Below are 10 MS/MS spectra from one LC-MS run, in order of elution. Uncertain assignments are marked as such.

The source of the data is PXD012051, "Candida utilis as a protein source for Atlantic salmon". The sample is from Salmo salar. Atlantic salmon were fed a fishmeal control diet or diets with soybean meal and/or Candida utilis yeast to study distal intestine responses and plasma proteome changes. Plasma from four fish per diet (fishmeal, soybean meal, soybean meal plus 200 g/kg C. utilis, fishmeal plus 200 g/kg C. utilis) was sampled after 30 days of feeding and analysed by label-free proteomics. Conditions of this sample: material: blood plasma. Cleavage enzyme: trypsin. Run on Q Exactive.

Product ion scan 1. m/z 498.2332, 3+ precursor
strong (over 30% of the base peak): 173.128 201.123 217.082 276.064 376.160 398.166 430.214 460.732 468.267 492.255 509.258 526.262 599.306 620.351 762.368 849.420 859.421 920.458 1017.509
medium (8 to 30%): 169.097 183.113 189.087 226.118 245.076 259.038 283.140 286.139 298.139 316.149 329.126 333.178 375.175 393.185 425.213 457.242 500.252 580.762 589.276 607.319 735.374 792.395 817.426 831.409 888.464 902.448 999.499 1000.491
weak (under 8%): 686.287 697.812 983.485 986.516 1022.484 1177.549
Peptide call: VTDC(cam)PAGGDKVW(diox)R
Assignment confidence: fairly confident, 90%
Modified residues: carbamidomethylation on C4 and dioxidation on W12 | Molecular formula: C62H97N19O22S | Error: +0.1 ppm | Protein: Kininogen (LOC106584303, A0A1S3PBB7)
Fragment annotation:
y2 393.19
y3 492.26
y4 620.35
y5 735.37
y6 792.40
y7 849.42
y7(2+) 425.21
y8 920.46
y8(2+) 460.73
y9 1017.51
y9(2+) 509.26
y10 1177.55
y10(2+) 589.28
b2 201.12
b3 316.15
y2-H2O 375.18
y2-NH3 376.16
y7-H2O 831.41
y8-H2O 902.45
y9-H2O 999.50
y9-NH3 1000.49
y9-H2O(2+) 500.25
y10-NH3(2+) 580.76
b2-H2O 183.11
b3-H2O 298.14
a2 173.13
internal PA 169.10
internal TD-CO 189.09
internal TD 217.08
internal PAG 226.12
internal DC(cam) 276.06
internal PAGG 283.14
internal C(cam)PA 329.13
internal PAGGD 398.17
internal PAGGDK 526.26

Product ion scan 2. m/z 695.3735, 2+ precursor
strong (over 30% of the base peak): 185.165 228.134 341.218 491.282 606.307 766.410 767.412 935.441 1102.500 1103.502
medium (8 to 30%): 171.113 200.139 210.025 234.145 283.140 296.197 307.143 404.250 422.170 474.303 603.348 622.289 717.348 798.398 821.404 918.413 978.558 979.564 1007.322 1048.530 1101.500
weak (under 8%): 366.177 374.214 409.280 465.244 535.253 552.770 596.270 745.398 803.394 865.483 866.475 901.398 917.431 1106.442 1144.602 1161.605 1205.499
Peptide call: unknown

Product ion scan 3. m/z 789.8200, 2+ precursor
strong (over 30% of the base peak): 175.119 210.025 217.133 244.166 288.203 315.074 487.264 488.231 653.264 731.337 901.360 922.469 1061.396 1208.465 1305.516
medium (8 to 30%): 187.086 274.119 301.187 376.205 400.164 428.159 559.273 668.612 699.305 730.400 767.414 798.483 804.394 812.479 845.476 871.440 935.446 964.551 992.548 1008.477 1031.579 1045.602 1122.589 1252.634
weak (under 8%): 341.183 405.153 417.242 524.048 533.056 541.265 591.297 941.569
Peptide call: SWPFC(cam)SDD(-h2o)DWGPK
Assignment confidence: tentative, 40%
Alternative assignments: SWPFC(cam)SDDD(-h2o)WGPK [tentative, 40%]; SWPFC(cam)SD(-h2o)DDWGPK [doubtful, 5%]
Protein: Fibrinogen alpha chain (LOC106578169, A0A1S3N9Y0)
Fragment annotation, assuming the first:
y2 244.17
y3 301.19
y4 487.26
y6 699.31
y8 901.36
y9 1061.40
y10 1208.47
y11 1305.52
y11(2+) 653.26
b2 274.12

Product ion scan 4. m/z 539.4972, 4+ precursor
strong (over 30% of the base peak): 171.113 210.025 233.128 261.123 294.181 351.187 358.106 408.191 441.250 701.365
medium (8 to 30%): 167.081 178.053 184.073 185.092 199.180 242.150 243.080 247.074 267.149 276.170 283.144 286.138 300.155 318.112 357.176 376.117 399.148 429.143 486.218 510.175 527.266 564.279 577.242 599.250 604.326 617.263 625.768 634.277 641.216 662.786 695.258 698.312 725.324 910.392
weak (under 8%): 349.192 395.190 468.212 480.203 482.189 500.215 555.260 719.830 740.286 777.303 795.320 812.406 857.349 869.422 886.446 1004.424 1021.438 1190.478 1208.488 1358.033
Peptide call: GLEMDAVAVTEEGQPYFFK, carrying an aluminium ion in place of three protons (+23.958 Da) at an undetermined site
Assignment confidence: fairly confident, 90%
Protein: Hemopexin (hpxa, A0A1S3PQV6)
Fragment annotation:
y2 294.18
y3 441.25
y5 701.37
y5(2+) 351.19
y7 886.45
b2 171.11
b3 300.16
b6 641.22
b7 740.29
b9 910.39
y2-H2O 276.17
y7-NH3 869.42
internal AVA 242.15
internal PYF 408.19
internal PYFF 555.26

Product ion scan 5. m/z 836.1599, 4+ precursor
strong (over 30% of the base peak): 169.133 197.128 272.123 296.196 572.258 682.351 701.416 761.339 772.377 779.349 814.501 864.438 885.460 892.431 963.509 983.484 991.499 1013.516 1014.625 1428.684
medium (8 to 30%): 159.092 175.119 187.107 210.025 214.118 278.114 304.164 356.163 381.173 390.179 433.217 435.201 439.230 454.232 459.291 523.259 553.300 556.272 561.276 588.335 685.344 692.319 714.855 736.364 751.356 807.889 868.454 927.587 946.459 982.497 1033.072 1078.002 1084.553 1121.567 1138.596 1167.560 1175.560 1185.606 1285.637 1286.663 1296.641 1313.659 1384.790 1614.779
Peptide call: RFEEMSIVPVVYNYWDQTAQIALHM(ox)ER
Assignment confidence: tentative, 50%
Alternative assignments: RFEEMSIVPVVYNYWDQTAQIALH(ox)MER [doubtful, 25%]
Fragment annotation, assuming the first:
y1 175.12
y2 304.16
y6 772.38
y7 885.46
y8 1013.52
y9 1084.55
y10 1185.61
y11 1313.66
y12 1428.68
y12(2+) 714.86
y13 1614.78
y13(2+) 807.89
y15(2+) 946.46
y19(2+) 1175.56
b3 433.22
b14(2+) 864.44
b21(2+) 1285.64
y11-NH3 1296.64
internal VPV 296.20
internal PVVYNY 736.36
Imm-W 159.09

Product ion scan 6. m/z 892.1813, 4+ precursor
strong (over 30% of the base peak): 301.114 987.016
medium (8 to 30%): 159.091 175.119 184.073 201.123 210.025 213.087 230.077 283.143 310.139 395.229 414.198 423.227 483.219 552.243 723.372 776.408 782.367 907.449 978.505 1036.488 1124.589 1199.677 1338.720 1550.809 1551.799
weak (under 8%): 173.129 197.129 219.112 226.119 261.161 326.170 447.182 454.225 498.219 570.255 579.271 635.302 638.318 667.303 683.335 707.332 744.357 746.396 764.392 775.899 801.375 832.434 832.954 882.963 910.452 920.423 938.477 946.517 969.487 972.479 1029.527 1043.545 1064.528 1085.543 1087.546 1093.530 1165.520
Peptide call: YIDHYDIGPNKVFLYFAEITEEPQC(cam)VTFR selected as M+1
Assignment confidence: tentative, 60%
Alternative assignments: YIDHYDIGPN(deam)KVFLYFAEITEEPQC(cam)VTFR [doubtful, 30%]
Protein: Complement C4 (LOC106612870, A0A1S3T028)
Fragment annotation, assuming the first:
y1 175.12
y3 423.23
y7 907.45
y7(2+) 454.23
y8 1036.49
y9 1165.52
b7 920.42
b18(2+) 1093.53

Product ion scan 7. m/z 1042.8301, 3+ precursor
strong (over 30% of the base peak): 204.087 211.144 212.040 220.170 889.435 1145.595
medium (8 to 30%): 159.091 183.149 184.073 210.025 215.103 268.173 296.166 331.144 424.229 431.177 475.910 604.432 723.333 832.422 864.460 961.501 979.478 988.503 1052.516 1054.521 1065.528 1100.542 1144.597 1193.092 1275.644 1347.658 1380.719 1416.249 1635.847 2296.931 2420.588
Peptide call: GDDGSPLVTYYGTTYFLMGVVGWGKGC(cam)PK selected as M+1
Assignment confidence: fairly confident, 90%
Modified residues: carbamidomethylation on C27 | Molecular formula: C143H209N33O42S2 | Protein: Coagulation factor VIIi (f7i, A0ABM3D8P3)
Fragment annotation:
y7 832.42
y8 889.44
y9 988.50
y11 1144.60
y12 1275.64
y18(2+) 979.48
y21(2+) 1193.09
y24(2+) 1347.66
y19-NH3(2+) 1052.52
b8-H2O 723.33
Imm-W 159.09
y11 M+1 1145.60

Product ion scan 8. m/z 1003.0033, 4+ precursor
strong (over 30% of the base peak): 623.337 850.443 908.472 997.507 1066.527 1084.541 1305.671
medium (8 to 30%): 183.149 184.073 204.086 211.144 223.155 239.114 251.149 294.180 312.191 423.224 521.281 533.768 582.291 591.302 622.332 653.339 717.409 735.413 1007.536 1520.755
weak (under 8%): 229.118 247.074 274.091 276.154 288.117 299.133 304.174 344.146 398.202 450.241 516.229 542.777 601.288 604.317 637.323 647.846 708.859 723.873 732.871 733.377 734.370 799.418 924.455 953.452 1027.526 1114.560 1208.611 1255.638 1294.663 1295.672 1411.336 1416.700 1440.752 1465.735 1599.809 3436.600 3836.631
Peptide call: HIAQATIDFSPLTSLTADVEIDM(ox)SQPSNVGDISLFEK selected as M+3
Assignment confidence: confident, 99%
Modified residues: oxidation on M23 | Molecular formula: C175H277N43O62S
Fragment annotation:
y2 276.15
y3 423.22
y5 623.34
y8 908.47
y9 1007.54
y11 1208.61
y12 1305.67
y12(2+) 653.34
y14 1520.76
b2 251.15
b4 450.24
b5 521.28
b6 622.33
b7 735.41
b8 850.44
b9 997.51
b10 1084.54
b10(2+) 542.78
b11(2+) 591.30
b12 1294.66
b12(2+) 647.85
y13-NH3 1416.70
y13-NH3(2+) 708.86
b3-H2O 304.17
b6-H2O 604.32
b7-H2O 717.41
b10-H2O 1066.53
b10-H2O(2+) 533.77
b11-H2O(2+) 582.29
b14-NH3 1465.74
b14-H2O(2+) 732.87
b14-NH3(2+) 733.38
a2 223.16
internal PL-CO 183.15
internal PL 211.14
internal ID 229.12
internal TAD 288.12
internal PLT-H2O 294.18
internal PSN 299.13
internal PLT 312.19
internal DVE 344.15
internal PSNV 398.20
b12 M+1 1295.67

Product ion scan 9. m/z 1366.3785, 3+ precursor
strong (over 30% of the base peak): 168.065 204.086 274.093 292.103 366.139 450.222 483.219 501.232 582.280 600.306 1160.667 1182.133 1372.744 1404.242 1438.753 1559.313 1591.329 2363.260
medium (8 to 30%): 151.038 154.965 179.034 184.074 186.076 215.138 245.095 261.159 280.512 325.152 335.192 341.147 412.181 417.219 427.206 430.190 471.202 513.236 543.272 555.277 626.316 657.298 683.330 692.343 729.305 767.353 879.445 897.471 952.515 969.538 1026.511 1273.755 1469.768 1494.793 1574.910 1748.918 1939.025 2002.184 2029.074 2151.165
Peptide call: GTEAAAVTTIEIMPM(ox)SLPDTIMLNRPFLLFILEDSTK selected as M+2
Assignment confidence: fairly confident, 85%
Modified residues: oxidation on M15 | Molecular formula: C183H300N42O57S3 | Protein: Alpha-1-antitrypsin homolog (LOC106608112, A0A1S3SAE4)
Fragment annotation:
y3 335.19
y4 450.22
y6 692.34
y8 952.52
y18 2151.17
y20 2363.26
y20(2+) 1182.13
y24(2+) 1404.24
y25(2+) 1469.77
b5 430.19
b6 501.23
b7 600.31
y10-H2O 1160.67
b4-H2O 341.15
b5-H2O 412.18
b6-H2O 483.22
b7-H2O 582.28
b8-H2O 683.33
b10-H2O 897.47
b11-H2O 1026.51
internal TI 215.14
internal PM(ox) 245.10
internal FL 261.16

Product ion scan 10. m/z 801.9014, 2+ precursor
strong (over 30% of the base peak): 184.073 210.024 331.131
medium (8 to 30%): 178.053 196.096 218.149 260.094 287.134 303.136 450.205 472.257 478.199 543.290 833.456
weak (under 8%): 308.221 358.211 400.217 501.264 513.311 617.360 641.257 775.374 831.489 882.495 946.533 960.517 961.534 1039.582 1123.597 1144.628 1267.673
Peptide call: GASDFLGLMMAAAFAK selected as M+2
Assignment confidence: doubtful, 30%
Fragment annotation:
y2 218.15
y11 1123.60
b4 331.13
b5 478.20